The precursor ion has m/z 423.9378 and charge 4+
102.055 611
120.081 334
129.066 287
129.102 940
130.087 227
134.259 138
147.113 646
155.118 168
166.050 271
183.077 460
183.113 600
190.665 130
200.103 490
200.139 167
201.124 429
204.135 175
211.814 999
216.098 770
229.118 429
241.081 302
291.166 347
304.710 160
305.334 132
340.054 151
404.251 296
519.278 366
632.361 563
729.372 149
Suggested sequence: TDYPETDDLFYEGK (60%); other (40%)
Ion assignments: 129.102 is y1-H2O; 147.113 is y1; 102.055 is E immonium; 120.081 is F immonium; 130.087 is y1-NH3; 204.135 is y2

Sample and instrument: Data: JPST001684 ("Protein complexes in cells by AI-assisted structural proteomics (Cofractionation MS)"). Material from Bacillus subtilis subsp. subtilis str. 168 was analysed. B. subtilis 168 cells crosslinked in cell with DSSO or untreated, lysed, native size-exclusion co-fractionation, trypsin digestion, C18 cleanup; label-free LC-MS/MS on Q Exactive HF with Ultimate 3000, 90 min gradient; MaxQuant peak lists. Conditions of this sample: strain: 168. The digesting enzyme was trypsin.